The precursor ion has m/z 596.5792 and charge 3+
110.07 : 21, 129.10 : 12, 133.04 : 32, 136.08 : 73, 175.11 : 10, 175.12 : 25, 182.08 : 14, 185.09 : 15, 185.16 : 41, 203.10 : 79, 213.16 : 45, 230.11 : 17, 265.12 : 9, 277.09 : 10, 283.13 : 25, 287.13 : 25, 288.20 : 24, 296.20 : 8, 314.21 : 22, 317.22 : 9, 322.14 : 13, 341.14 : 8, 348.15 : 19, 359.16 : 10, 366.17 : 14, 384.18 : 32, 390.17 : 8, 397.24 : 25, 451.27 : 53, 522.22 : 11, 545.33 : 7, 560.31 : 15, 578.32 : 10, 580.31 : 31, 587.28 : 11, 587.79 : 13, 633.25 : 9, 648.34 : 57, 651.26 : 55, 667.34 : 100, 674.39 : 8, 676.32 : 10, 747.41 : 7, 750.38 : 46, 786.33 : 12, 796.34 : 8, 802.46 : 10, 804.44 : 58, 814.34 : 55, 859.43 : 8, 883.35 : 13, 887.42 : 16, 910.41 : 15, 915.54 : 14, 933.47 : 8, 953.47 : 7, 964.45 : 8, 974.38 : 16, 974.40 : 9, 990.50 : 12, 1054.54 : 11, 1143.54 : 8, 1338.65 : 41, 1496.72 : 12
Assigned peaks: 667.34 is y5, 136.08 is imm. Y, 651.26 is b5, 451.27 is y3, 750.38 is y6-CH4SO, 133.04 is imm. C(cam), 580.31 is y4, 175.12 is y1, 288.20 is y2, 910.41 is y7-CH4SO, 522.22 is b4, 359.16 is b3, 633.25 is b5-H2O, 974.40 is y7, 341.14 is b3-H2O
Proposed peptides:
1. KDDYEYC(cam)M(ox)SEYLR (prob. 0.99)
Modifications: carbamidomethylation on C7 and oxidation on M8 | Elemental formula: C76H110N18O28S2 | Theoretical neutral mass: 1786.7178 Da | Error: -1.2 ppm | Share of listed intensity explained: 35% | Observed mass: 1786.716 Da | Residues the ladder does not order: K1-D3, C7-M8

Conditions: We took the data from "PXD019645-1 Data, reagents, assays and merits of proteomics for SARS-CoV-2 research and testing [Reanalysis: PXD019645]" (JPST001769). Digestion enzyme: trypsin. Mass spectrometer used: Orbitrap Fusion Lumos.